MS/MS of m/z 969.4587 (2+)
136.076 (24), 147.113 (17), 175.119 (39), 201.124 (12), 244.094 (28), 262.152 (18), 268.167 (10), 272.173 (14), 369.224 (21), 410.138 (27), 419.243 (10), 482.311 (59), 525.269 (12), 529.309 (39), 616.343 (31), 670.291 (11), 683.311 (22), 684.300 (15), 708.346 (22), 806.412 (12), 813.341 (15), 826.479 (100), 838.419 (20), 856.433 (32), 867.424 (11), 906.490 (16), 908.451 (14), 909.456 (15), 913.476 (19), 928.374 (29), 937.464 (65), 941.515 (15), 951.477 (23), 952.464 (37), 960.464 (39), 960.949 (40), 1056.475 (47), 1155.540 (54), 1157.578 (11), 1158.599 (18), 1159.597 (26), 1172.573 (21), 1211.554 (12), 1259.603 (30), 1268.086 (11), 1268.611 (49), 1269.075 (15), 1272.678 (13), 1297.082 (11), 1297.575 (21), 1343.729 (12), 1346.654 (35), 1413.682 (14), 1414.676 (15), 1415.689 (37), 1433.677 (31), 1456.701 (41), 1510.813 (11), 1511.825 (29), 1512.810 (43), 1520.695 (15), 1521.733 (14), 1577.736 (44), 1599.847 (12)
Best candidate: FDM[Oxidation]IFIVKDEHNEER, 99%
Modified residues: oxidation on M3
Chemical formula: C85H128N22O28S
Explained intensity: 28%
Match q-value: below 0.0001
Protein match: DNA replication licensing factor MCM5 (MCM5, P33992)
Location: 514-528
Organism: Homo sapiens
Fragment assignments: y1 at 175.119 | b3 at 410.138 | b5 at 670.291 | y5 at 684.300 | y11^2+ at 708.346 | y13-CH4SO^2+ at 806.412 | y6 at 813.341 | y13^2+ at 838.419 | y7 at 928.374 | prec-H2O^2+ at 960.464 | prec-NH3^2+ at 960.949 | y8 at 1056.475 | y9 at 1155.540 | y10 at 1268.611 | y11 at 1415.689

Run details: The sample was taken from Homo sapiens. Sample details: material: anti-Flag immunoprecipitate from whole-cell lysate; extract: Flag affinity pull-down, SDS-PAGE gel bands. The enzyme used for digestion was trypsin. Recorded with HCD fragmentation (instrument: Q Exactive HF).